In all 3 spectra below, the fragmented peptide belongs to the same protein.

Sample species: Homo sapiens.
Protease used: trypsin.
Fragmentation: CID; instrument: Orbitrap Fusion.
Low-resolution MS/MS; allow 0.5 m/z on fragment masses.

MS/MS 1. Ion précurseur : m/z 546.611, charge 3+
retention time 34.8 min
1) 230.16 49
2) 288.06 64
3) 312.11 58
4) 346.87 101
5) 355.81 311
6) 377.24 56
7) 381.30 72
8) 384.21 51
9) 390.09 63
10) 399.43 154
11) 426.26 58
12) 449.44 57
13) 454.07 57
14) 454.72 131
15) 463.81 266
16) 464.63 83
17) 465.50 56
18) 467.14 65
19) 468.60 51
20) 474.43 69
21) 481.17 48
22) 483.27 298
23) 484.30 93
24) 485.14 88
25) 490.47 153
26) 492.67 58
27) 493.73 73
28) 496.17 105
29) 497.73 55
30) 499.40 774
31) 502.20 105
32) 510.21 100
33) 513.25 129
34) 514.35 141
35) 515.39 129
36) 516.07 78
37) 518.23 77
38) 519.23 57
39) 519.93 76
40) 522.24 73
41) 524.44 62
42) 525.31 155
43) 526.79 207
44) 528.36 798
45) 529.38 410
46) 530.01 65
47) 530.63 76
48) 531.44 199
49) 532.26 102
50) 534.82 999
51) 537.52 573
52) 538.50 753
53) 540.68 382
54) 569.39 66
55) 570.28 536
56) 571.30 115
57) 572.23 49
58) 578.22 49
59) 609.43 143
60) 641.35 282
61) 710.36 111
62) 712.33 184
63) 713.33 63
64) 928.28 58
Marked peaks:
- b4(2+), 355.81
- b5(2+), 399.43
- y3, 426.26
- b6-18(2+), 454.72
- b6(2+), 463.81
- y4, 483.27
- y4 isotope, 484.30
- b7-18(2+), 490.47
- b2, 496.17
- b7(2+), 499.40
- b8(2+), 534.82
- precursor-18(3+), 540.68
- y5, 570.28
- y5 isotope, 571.30
- b9(2+), 578.22
- b3, 609.43
- y6, 641.35
- b4, 710.36
- y7, 712.33
- y7 isotope, 713.33
Call: (+229.16)-EHLTSEAASGNHR (99%)

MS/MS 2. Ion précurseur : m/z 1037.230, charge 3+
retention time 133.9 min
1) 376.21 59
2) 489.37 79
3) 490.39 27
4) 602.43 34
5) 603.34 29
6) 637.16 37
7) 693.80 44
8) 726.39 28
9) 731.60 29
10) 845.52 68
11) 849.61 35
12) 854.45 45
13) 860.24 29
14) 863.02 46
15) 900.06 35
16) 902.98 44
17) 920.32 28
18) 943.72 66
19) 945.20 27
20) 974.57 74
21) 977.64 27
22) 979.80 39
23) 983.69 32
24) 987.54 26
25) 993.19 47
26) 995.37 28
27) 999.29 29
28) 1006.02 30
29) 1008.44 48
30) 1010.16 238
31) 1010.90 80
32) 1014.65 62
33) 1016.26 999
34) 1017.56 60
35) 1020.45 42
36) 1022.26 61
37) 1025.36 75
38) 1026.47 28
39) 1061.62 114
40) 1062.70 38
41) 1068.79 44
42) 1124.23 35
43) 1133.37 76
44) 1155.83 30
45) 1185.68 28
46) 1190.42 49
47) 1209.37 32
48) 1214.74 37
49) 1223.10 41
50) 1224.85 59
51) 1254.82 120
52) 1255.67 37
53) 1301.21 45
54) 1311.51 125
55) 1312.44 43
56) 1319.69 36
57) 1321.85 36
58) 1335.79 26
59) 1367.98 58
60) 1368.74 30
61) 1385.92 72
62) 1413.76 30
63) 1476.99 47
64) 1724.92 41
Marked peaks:
- y1, 376.21
- y2, 489.37
- y2 isotope, 490.39
- y3, 602.43
- y4, 731.60
- y5, 845.52
- b13(2+), 849.61
- y13(2+), 863.02
- b14(2+), 900.06
- y6, 974.57
- b16-18(2+), 1016.26
- y7, 1061.62
- y7 isotope, 1062.70
- b17(2+), 1068.79
- b18(2+), 1133.37
- b8, 1185.68
- y8, 1224.85
- b20(2+), 1254.82
- y9 or b21(2+), 1311.51
- b10, 1385.92
- y13, 1724.92
Call: (+229.16)-SM(+15.99)LRPLELSLPSQTSYSENEILK(+229.16) (99%)

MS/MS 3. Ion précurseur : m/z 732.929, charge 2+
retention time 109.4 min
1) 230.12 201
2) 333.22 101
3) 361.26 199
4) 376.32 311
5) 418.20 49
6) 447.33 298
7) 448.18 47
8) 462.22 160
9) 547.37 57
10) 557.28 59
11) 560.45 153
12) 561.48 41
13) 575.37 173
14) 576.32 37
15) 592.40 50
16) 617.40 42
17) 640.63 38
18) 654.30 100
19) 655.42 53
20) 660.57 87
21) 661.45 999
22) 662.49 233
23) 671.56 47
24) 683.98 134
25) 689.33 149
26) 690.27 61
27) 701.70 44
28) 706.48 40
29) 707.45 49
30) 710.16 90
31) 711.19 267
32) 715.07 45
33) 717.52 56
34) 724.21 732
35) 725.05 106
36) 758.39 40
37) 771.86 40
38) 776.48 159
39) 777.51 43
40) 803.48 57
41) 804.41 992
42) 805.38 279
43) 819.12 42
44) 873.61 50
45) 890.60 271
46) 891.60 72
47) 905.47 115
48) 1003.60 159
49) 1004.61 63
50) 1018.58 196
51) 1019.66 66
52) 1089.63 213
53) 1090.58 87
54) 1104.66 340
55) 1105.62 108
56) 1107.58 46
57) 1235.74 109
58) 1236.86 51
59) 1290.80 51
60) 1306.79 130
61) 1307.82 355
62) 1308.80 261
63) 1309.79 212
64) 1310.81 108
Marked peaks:
- a1, 333.22
- b1, 361.26
- y1, 376.32
- y2, 447.33
- y2 isotope, 448.18
- b2, 462.22
- a3, 547.37
- b3-18, 557.28
- y3, 560.45
- y3 isotope, 561.48
- b3, 575.37
- b3 isotope, 576.32
- y4, 661.45
- y4 isotope, 662.49
- b4, 689.33
- b4 isotope, 690.27
- precursor-18(2+), 724.21
- y5-18, 758.39
- y5, 776.48
- y5 isotope, 777.51
- b5, 804.41
- b5 isotope, 805.38
- y6-17, 873.61
- y6, 890.60
- y6 isotope, 891.60
- b6, 905.47
- y7, 1003.60
- y7 isotope, 1004.61
- b7, 1018.58
- b7 isotope, 1019.66
- b8, 1089.63
- b8 isotope, 1090.58
- y8, 1104.66
- y8 isotope, 1105.62
Call: (+229.16)-MTLNDTLAK(+229.16) (99%)

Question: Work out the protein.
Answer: Uveal autoantigen with coiled-coil domains and ankyrin repeats (UACA, Q9BZF9).

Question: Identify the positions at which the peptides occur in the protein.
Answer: SMLRPLELSLPSQTSYSENEILK (421-443), EHLTSEAASGNHR (525-537), MTLNDTLAK (870-878).

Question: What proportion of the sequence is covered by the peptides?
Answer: 45 of 1416 residues, which is 3%.